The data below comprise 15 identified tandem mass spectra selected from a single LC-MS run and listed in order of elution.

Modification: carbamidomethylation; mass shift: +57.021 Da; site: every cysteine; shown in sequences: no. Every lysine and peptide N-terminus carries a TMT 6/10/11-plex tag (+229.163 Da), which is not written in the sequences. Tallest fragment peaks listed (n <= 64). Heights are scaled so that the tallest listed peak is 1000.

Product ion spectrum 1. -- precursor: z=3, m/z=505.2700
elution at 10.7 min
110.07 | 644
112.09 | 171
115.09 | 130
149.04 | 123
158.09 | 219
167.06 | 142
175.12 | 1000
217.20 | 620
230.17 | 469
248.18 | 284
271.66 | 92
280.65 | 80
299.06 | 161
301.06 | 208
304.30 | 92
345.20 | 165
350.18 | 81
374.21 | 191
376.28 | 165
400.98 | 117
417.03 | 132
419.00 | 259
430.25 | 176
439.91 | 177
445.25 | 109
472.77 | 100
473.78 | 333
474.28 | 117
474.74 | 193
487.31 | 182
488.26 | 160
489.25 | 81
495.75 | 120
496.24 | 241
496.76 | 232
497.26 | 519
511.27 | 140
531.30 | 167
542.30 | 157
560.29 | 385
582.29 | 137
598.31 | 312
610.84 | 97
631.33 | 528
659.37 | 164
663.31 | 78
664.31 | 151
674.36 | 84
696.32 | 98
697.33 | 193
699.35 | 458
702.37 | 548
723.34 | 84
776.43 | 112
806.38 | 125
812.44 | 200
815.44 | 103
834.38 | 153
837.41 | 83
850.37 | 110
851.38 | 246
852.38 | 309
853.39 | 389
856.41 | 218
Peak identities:
175.12 y1
374.21 y3
511.27 y4
598.31 y5
699.35 y6
350.18 y6++
812.44 y7
345.20 b1
560.29 b3
631.33 b4
702.37 b5
815.44 b6
158.09 y1-NH3
674.36 a5
110.07 imm(H)
112.09 imm(R-NH3)
230.17 intact tag
Proposed sequence: DSQAALTSHQAR
Assignment confidence: 0.99
Modifications: only the fixed ones
Intensity explained: 40%
Order not fixed by the main ion series: S2-Q3, Q10-A11

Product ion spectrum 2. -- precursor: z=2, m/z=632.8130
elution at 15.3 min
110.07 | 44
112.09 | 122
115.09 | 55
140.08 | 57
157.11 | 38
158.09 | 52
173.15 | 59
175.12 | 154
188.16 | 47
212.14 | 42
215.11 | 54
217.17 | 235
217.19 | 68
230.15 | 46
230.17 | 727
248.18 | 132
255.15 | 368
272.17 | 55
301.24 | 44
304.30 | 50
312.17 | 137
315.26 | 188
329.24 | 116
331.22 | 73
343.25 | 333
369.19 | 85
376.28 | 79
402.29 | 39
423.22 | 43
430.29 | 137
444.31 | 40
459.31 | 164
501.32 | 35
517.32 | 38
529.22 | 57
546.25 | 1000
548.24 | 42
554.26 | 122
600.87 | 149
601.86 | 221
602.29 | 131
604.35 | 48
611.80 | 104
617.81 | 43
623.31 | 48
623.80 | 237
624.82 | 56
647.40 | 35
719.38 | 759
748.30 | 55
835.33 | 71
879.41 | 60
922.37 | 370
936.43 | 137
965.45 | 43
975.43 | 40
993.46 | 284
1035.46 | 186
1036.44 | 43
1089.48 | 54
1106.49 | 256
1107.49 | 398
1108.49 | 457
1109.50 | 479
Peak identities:
175.12 y1
272.17 y2
546.25 y5
748.30 y7
835.33 y8
922.37 y9
343.25 b1
430.29 b2
517.32 b3
604.35 b4
719.38 b5
879.41 b6
936.43 b7
993.46 b8
157.11 y1-H2O
158.09 y1-NH3
255.15 y2-NH3
312.17 y3-NH3
369.19 y4-NH3
529.22 y5-NH3
975.43 b8-H2O
315.26 a1
402.29 a2
623.80 parent-H2O++
112.09 imm(R-NH3)
230.17 intact tag
Proposed sequence: LSSSDCGGPR
Assignment confidence: 0.99
Modifications: only the fixed ones
Intensity explained: 56%
Order not fixed by the main ion series: none

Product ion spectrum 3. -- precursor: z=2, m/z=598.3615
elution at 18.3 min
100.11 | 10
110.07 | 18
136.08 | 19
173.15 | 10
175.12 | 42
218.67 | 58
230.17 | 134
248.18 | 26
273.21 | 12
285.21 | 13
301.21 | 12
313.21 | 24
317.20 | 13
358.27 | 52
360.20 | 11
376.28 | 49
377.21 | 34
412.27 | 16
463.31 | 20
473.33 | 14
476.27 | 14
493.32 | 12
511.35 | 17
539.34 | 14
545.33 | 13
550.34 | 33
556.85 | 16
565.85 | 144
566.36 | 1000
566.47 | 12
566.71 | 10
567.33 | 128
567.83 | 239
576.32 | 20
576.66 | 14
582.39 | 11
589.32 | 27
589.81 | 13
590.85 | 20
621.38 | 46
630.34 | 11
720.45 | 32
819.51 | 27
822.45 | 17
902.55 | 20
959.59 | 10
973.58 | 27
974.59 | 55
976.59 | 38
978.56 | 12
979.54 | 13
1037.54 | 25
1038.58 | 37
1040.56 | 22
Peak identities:
376.28 y1
463.31 y2
550.34 y3
621.38 y4
720.45 y5
819.51 y6
377.21 b1
476.27 b2
358.27 y1-H2O
412.27 b2-CH4SO
511.35 b3-CH4SO
582.39 b4-CH4SO
566.36 parent-CH4SO++
230.17 intact tag
Proposed sequence: M[+15.9949]VVASSK
Assignment confidence: 0.90
Modifications: oxidation on M1
Intensity explained: 54%
Order not fixed by the main ion series: none

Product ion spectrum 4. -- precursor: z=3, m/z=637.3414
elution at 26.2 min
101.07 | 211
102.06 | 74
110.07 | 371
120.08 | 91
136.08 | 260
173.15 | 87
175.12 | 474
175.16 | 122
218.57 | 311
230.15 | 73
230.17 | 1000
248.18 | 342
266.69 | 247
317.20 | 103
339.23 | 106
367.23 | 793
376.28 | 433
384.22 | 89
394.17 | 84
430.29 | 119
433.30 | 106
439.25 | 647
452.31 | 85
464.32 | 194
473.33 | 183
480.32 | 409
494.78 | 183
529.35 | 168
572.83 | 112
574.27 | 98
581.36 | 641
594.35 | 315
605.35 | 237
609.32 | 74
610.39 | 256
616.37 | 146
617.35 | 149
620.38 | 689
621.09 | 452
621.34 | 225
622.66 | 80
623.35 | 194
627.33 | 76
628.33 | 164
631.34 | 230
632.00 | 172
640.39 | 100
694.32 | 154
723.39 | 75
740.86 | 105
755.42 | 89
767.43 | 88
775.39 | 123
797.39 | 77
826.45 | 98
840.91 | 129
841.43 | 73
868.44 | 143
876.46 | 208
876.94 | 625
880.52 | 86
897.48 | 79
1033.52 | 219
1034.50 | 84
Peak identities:
175.12 y1
266.69 y2++
439.25 y5++
740.86 y11++
797.39 y12++
317.20 b1
430.29 b2
529.35 b3
616.37 b4
1033.52 b8
868.44 b12++
631.34 parent-H2O+++
102.06 imm(E)
230.17 intact tag
Proposed sequence: SLVSMGNDSEEKR
Assignment confidence: 0.98
Modifications: only the fixed ones
Intensity explained: 26%
Order not fixed by the main ion series: M5-D8, S9-E11

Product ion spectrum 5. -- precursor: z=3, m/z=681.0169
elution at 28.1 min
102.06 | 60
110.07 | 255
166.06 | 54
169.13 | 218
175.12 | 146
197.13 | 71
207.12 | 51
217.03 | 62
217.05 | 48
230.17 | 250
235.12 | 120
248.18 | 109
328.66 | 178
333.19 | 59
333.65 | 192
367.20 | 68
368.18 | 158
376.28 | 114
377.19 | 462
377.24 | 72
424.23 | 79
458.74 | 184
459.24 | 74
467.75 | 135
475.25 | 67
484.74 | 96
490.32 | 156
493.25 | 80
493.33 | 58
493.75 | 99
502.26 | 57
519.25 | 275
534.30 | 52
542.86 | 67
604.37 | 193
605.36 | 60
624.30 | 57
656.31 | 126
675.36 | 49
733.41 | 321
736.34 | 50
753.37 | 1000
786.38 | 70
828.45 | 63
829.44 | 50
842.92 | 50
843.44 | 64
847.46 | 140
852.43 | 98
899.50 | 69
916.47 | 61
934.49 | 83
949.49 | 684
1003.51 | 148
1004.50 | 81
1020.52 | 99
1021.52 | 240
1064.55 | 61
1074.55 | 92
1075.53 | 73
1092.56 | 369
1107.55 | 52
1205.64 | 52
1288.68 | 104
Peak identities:
175.12 y1
333.19 y3
519.25 y5
656.31 y6
328.66 y6++
753.37 y7
377.19 y7++
852.43 y8
949.49 y9
475.25 y9++
1020.52 y10
1107.55 y11
377.24 b1
490.32 b2
604.37 b3
733.41 b4
847.46 b5
934.49 b6
1021.52 b7
1092.56 b8
1288.68 b10
736.34 y7-NH3
368.18 y7-H2O++
502.26 y10-NH3++
829.44 b5-H2O
916.47 b6-H2O
1003.51 b7-H2O
1004.50 b7-NH3
1074.55 b8-H2O
1075.53 b8-NH3
169.13 internal PV-CO
197.13 internal PV
207.12 internal PH-CO
235.12 internal PH
102.06 imm(E)
110.07 imm(H)
230.17 intact tag
Proposed sequence: FLNENSSAPVPHGESAR
Assignment confidence: 0.99
Modifications: only the fixed ones
Intensity explained: 76%
Order not fixed by the main ion series: G13-E14, S15-A16

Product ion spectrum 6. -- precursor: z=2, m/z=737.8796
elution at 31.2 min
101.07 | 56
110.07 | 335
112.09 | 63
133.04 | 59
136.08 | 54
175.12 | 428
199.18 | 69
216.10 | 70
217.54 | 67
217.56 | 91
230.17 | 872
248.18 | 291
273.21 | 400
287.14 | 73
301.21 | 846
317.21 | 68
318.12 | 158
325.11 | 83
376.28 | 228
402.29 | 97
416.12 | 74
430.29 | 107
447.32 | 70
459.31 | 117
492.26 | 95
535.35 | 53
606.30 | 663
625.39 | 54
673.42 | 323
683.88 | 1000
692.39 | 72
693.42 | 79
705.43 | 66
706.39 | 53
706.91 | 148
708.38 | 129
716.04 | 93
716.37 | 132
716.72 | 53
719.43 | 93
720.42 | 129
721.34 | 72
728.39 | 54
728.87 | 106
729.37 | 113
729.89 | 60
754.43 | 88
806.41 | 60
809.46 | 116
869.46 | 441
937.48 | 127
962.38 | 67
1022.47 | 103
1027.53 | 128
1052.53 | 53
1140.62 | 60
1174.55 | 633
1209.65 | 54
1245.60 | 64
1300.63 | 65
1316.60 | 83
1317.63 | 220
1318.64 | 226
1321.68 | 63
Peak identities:
175.12 y1
606.30 y5
721.34 y6
1174.55 y10
301.21 b1
625.39 b4
754.43 b5
869.46 b6
1027.53 b8
1140.62 b9
1300.63 b10
318.12 y2-NH3
273.21 a1
728.87 parent-H2O++
729.37 parent-NH3++
112.09 imm(R-NH3)
133.04 imm(C(cam))
230.17 intact tag
Proposed sequence: APNLEDTGLCR
Assignment confidence: 0.99
Modifications: only the fixed ones
Intensity explained: 47%
Order not fixed by the main ion series: P2-L4, T7-G8

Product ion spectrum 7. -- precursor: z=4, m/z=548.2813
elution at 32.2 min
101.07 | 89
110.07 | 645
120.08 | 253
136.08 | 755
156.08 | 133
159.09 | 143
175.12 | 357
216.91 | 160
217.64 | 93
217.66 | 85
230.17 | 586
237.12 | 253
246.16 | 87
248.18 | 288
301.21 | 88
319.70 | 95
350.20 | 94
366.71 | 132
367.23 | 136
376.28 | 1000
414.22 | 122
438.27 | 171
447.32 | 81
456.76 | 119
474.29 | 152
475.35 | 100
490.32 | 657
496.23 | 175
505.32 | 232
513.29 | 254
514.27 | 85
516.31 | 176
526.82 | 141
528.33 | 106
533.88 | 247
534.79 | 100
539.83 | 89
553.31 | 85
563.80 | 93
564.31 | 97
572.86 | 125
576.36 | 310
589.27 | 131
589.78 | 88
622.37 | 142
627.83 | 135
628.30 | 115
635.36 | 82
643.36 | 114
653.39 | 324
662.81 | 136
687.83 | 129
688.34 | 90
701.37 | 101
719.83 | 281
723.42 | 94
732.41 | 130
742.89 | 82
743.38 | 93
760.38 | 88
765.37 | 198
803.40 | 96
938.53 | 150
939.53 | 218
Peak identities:
376.28 y1
490.32 y2
653.39 y3
628.30 b3
765.37 b4
496.23 b6++
589.27 b7++
662.81 b8++
719.83 b9++
564.31 b3-CH4SO
701.37 b4-CH4SO
110.07 imm(H)
120.08 imm(F)
136.08 imm(Y)
159.09 imm(W)
230.17 intact tag
Proposed sequence: M[+15.9949]NHHPEWFNVYNK
Assignment confidence: 0.99
Modifications: oxidation on M1
Intensity explained: 46%
Order not fixed by the main ion series: M1-H3, P5-E6

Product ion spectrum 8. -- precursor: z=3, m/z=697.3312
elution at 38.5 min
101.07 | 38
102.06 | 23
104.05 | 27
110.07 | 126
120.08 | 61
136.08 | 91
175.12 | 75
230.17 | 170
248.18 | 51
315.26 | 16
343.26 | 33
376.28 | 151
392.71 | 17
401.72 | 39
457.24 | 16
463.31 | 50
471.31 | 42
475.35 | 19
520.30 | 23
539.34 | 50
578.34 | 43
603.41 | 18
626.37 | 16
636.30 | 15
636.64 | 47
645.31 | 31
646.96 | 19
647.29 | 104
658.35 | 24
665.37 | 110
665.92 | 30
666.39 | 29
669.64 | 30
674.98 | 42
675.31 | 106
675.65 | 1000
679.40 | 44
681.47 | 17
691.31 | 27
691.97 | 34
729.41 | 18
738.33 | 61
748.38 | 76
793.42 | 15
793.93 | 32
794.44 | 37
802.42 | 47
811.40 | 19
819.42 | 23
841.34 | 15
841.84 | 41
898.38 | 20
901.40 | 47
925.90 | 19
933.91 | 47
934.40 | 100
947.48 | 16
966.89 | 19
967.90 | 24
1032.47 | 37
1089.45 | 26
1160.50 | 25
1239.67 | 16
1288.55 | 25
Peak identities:
376.28 y1
463.31 y2
578.34 y3
665.37 y4
802.42 y5
401.72 y5++
738.33 b4
901.40 b5
1089.45 b7
1160.50 b8
1288.55 b9
392.71 y5-H2O++
457.24 y6-NH3++
101.07 imm(Q)
104.05 imm(M)
110.07 imm(H)
120.08 imm(F)
136.08 imm(Y)
230.17 intact tag
Proposed sequence: DFMDYMGAQHSDSK
Assignment confidence: 0.99
Modifications: only the fixed ones
Intensity explained: 31%
Order not fixed by the main ion series: D1-D4, M6-G7

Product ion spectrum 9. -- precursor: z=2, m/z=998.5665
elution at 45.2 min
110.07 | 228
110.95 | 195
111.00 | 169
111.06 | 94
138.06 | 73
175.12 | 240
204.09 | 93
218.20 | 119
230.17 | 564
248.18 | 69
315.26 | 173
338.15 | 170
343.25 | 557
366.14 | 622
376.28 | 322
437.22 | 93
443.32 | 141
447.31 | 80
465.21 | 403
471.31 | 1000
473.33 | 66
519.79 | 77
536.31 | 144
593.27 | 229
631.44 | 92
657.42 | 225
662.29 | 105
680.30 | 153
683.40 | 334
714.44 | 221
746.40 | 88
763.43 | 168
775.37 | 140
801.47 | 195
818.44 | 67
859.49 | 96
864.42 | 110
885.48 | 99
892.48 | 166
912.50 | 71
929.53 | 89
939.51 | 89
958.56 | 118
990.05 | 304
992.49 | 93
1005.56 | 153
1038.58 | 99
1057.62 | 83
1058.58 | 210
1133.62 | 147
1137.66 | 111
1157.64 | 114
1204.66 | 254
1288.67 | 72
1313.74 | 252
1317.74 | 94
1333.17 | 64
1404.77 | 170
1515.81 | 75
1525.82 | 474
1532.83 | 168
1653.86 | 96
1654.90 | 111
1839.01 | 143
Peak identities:
175.12 y1
746.40 y6
859.49 y7
958.56 y8
1057.62 y9
1313.74 y11
1525.82 y13
1653.86 y14
343.25 b1
471.31 b2
683.40 b4
939.51 b6
1038.58 b7
1137.66 b8
818.44 y14-H2O++
315.26 a1
443.32 a2
990.05 parent-NH3++
230.17 intact tag
Proposed sequence: LQPDQQVVINCAIIR
Assignment confidence: 0.99
Modifications: only the fixed ones
Intensity explained: 41%
Order not fixed by the main ion series: P3-D4, N10-I14

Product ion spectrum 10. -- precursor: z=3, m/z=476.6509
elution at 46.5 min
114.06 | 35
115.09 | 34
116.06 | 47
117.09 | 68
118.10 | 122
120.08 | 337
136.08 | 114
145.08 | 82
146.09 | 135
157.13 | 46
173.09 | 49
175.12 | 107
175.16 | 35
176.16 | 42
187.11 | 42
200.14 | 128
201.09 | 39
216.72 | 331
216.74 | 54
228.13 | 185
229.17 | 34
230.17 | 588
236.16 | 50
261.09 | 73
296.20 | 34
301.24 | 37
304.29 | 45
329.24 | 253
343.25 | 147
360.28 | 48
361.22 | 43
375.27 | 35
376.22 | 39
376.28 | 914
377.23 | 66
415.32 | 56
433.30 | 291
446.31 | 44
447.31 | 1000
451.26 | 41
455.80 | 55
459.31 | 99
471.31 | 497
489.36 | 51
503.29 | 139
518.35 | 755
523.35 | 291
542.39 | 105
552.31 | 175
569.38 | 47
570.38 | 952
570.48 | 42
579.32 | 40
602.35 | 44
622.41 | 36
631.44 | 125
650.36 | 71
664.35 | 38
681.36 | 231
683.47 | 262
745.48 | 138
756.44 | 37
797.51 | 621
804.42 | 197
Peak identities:
376.28 y1
447.31 y2
518.35 y3
631.44 y4
745.48 y5
343.25 b1
471.31 b2
570.38 b3
683.47 b4
797.51 b5
542.39 a3
200.14 internal QV-CO
228.13 internal QV
230.17 intact tag
Proposed sequence: LQVINLAAK
Assignment confidence: 0.99
Modifications: only the fixed ones
Intensity explained: 59%
Order not fixed by the main ion series: none

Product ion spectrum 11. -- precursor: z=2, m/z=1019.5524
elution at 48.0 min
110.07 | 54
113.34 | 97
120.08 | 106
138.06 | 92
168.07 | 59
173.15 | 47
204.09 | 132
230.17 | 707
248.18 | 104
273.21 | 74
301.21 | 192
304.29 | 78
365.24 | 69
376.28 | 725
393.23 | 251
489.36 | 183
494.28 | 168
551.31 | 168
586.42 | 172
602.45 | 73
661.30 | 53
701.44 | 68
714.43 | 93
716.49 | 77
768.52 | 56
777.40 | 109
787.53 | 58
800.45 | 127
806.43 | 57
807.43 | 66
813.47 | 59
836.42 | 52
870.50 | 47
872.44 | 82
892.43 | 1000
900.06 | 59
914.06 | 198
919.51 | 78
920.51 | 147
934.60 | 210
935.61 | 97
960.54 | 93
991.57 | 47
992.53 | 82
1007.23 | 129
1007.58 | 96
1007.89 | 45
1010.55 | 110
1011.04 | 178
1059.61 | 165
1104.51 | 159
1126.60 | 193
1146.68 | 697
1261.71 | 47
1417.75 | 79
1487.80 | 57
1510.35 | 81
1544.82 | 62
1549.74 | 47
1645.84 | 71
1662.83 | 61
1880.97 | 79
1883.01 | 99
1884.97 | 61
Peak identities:
376.28 y1
489.36 y2
602.45 y3
716.49 y4
787.53 y5
934.60 y6
1146.68 y8
1261.71 y9
1487.80 y11
1544.82 y12
393.23 b1
494.28 b2
551.31 b3
777.40 b5
892.43 b6
1104.51 b8
1549.74 b12
1662.83 b13
365.24 a1
1010.55 parent-H2O++
1011.04 parent-NH3++
120.08 imm(F)
230.17 intact tag
Proposed sequence: YTGPEDPDFANLIK
Assignment confidence: 0.99
Modifications: only the fixed ones
Intensity explained: 59%
Order not fixed by the main ion series: P4-E5, P7-D8

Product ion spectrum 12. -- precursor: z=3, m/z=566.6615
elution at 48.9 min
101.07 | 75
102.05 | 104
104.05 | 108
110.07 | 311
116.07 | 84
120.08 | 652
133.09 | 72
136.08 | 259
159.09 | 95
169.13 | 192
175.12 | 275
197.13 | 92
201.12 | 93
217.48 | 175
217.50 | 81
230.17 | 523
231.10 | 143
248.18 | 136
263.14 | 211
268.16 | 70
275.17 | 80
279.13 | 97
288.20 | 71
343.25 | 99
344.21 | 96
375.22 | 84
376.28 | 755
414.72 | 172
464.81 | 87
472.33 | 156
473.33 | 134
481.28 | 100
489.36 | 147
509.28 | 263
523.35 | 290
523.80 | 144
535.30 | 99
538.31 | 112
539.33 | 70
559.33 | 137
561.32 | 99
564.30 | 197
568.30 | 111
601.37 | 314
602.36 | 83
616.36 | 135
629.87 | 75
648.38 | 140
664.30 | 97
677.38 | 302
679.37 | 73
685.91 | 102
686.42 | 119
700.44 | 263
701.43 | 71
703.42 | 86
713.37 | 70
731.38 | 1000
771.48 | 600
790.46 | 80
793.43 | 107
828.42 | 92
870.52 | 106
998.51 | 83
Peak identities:
175.12 y1
288.20 y2
472.33 y4
601.37 y5
700.44 y6
771.48 y7
559.33 b3
616.36 b4
731.38 b5
828.42 b6
561.32 y11-H2O++
713.37 b5-H2O
268.16 internal PVA
102.05 imm(E)
230.17 intact tag
Proposed sequence: TLDGDPVAVEALLR
Assignment confidence: 0.99
Modifications: only the fixed ones
Intensity explained: 34%
Order not fixed by the main ion series: T1-D3, A11-L12

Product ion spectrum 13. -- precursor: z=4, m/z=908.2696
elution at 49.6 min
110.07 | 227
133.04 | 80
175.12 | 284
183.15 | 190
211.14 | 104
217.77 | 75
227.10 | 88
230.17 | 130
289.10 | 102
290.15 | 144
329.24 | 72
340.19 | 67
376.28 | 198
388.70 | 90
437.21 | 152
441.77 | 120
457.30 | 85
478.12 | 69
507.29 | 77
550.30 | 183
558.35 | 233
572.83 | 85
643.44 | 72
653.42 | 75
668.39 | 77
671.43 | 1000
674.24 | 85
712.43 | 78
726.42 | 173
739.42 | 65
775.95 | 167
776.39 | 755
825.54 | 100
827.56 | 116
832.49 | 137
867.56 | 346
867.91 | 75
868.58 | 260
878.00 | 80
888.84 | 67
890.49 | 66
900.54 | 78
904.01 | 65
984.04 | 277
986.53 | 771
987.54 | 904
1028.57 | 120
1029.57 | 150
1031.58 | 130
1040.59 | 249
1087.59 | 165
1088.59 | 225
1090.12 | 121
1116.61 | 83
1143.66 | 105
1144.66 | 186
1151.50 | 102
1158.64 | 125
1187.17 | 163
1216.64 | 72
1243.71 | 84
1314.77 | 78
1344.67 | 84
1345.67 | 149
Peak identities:
376.28 y1
668.39 y3
739.42 y4
878.00 y11++
984.04 y13++
1040.59 y14++
1090.12 y15++
1158.64 y16++
1187.17 y17++
1243.71 y18++
900.54 b8
1031.58 b9
1144.66 b10
1314.77 b12
726.42 b13++
775.95 b14++
832.49 b15++
904.01 parent-NH3++++
110.07 imm(H)
230.17 intact tag
Proposed sequence: AALVGGTTMIIGHVLPDKETSLVEAYEK
Assignment confidence: 0.90
Modifications: only the fixed ones
Intensity explained: 25%
Order not fixed by the main ion series: A1-T8, P16-D17, K18-E24, Y26-E27

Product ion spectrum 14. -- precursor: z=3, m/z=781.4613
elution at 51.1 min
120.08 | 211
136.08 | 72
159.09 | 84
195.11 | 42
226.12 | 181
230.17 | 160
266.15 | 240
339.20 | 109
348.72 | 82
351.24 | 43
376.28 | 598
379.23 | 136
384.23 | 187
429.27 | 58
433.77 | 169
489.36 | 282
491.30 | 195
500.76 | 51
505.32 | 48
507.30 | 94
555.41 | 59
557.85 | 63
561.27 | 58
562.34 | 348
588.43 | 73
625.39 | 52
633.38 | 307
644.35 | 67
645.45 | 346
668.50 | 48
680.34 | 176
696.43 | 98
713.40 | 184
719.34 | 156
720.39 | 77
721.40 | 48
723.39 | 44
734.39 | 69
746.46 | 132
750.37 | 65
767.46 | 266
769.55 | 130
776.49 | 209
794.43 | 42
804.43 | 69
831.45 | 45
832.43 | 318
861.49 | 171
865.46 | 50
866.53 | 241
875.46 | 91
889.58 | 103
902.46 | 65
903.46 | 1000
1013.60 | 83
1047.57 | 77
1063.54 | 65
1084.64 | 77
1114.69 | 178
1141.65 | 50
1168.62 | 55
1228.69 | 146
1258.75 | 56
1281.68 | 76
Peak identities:
376.28 y1
489.36 y2
588.43 y3
645.45 y4
776.49 y5
889.58 y6
1114.69 y8
557.85 y8++
1258.75 y10
429.27 b2
625.39 b4
696.43 b5
767.46 b6
866.53 b7
1013.60 b8
1084.64 b9
1141.65 b10
1228.69 b11
339.20 internal PQL
120.08 imm(F)
230.17 intact tag
Proposed sequence: QAPVAAVFAGSPQLMGVIK
Assignment confidence: 0.99
Modifications: only the fixed ones
Intensity explained: 38%
Order not fixed by the main ion series: Q1-A2, P3-V4, P12-Q13

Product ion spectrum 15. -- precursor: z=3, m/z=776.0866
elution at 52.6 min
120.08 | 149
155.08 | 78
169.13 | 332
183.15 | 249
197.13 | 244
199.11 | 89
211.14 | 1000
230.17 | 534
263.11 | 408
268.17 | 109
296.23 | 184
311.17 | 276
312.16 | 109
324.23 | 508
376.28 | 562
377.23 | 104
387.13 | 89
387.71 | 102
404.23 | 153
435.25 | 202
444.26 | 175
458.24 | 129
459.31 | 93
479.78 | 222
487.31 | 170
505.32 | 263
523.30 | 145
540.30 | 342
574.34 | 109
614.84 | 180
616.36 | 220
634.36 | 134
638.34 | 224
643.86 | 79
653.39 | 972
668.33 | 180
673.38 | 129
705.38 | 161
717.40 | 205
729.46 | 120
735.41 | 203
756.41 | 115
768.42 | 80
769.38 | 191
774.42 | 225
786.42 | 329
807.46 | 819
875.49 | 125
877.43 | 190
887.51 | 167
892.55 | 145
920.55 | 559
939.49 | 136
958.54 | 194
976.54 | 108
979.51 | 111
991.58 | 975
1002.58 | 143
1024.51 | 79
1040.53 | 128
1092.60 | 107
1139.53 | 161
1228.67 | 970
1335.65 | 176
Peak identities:
376.28 y1
638.34 y3
769.38 y4
939.49 y6
1040.53 y7
673.38 b4
774.42 b5
887.51 b6
958.54 b7
459.31 y2-CH4SO
574.34 y3-CH4SO
705.38 y4-CH4SO
875.49 y6-CH4SO
976.54 y7-CH4SO
756.41 b5-H2O
230.17 intact tag
Proposed sequence: SQVETLASQLTGLMDM[+15.9949]K
Assignment confidence: 0.85
Modifications: oxidation on M16
Intensity explained: 20%
Order not fixed by the main ion series: S1-E4, S8-L10, G12-L13, D15-M16

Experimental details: The sample analysed here came from Rattus norvegicus. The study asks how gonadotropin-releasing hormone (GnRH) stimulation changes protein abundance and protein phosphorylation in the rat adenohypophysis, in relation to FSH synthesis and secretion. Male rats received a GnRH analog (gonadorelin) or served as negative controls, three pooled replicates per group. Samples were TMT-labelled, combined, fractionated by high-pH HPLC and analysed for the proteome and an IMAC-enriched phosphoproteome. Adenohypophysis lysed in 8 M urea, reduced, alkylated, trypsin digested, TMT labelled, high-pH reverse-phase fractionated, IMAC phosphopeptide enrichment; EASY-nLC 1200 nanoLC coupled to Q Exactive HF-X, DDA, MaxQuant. The sample: material: adenohypophysis; multiplexed conditions: negative control and GnRH (gonadorelin) treated. Proteins were cut into peptides with trypsin. Precursors were fragmented using HCD.